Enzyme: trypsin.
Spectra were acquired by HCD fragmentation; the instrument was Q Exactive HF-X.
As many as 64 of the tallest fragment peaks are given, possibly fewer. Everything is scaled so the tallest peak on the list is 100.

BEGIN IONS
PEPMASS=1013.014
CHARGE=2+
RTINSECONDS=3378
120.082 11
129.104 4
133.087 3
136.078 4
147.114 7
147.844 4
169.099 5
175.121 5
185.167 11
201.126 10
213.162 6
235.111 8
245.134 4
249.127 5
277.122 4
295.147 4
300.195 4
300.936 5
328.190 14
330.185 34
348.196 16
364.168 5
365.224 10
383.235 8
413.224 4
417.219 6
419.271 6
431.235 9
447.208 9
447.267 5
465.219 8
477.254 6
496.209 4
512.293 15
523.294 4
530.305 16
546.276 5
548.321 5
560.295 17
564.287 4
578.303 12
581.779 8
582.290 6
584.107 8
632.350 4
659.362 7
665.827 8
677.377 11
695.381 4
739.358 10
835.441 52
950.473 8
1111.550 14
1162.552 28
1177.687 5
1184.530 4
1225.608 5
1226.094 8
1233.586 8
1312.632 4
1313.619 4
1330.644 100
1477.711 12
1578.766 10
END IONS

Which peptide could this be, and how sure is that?
FSIVTFPAPDDPSQNYVK - very strong, 99%

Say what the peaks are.
  1330.644 y12
  835.441 y7
  330.185 b3-H2O
  1162.552 y10
  530.305 b5-H2O
  348.196 b3
  1477.711 y13
  185.167 int(IV-CO)
  120.082 F immonium
  677.377 b6-H2O
  1578.766 y14
  201.126 int(SI)
  739.358 y13++
  581.779 y10++
  665.827 y12++
  235.111 b2
  1233.586 y11
  950.473 y8
  147.114 y1
  213.162 int(IV)
  419.271 a4
  417.219 int(TFPA)
  249.127 int(TF)
  447.267 b4
  169.099 int(PA)
  413.224 int(FPAP)
  496.209 int(PAPDD)
  695.381 b6
  136.078 Y immonium
  523.294 y4
  129.104 y1-H2O
  245.134 int(FP)
  300.195 int(SIV)
  1313.619 y12-NH3
  1312.632 y12-H2O

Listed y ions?
y1, y4, y7, y8, y10, y11, y12, y13 and y14.

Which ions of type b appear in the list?
b2, b3, b4 and b6.

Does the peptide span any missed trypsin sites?
None present.

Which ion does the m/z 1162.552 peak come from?
You are looking at y10 at m/z 1162.552, which corresponds to the last 10 residues (PDDPSQNYVK), charge 1+.